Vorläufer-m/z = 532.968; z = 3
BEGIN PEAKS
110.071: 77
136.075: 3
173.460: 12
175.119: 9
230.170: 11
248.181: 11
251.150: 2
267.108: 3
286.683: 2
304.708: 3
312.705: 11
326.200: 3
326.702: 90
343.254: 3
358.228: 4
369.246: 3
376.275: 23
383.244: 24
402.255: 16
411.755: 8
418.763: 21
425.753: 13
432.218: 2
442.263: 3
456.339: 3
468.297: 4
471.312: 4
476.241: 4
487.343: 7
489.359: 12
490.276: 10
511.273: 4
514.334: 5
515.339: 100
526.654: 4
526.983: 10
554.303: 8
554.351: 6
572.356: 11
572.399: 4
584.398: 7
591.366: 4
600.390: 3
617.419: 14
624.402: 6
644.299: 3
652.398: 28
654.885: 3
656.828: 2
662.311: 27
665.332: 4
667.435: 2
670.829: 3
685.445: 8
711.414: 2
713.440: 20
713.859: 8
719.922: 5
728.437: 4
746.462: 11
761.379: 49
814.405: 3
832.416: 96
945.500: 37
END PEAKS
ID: (tmt)-TALHLAVETQER (0.99)
Backbone bonds with an ion: 8 of 11
From protein: NF-kappa-B inhibitor epsilon (NFKBIE, O00221)
Taxon: Homo sapiens
Neutral mass: 1595.882 Da
Peak identities:
mz,ion
110.071,imm. H
175.119,y1
230.170,whole tag
251.150,internal-LH
326.702,b4++
383.244,b5++
402.255,b2
418.763,b6++
432.218,y3
468.297,b7++
487.343,a3
515.339,b3
624.402,a4
644.299,y5-H2O
652.398,b4
662.311,y5
761.379,y6
814.405,y7-H2O
832.416,y7
945.500,y8
Apparently also in the isolation window: (tmt)-ILQEHEQIK(tmt) [z=3] - y1 376.275, b2 456.339, y2 489.359, b3 584.398, y3 617.419, b4 713.440, y4 746.462

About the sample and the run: The sample analysed here came from Homo sapiens. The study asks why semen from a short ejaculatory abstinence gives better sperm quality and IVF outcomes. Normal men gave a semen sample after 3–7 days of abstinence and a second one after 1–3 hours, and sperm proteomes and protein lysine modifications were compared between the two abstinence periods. Conditions of this sample: material: sperm from semen; clinical group: normal. The proteins had been digested by trypsin. The mass spectrometer used was Orbitrap Fusion, with HCD as the fragmentation method.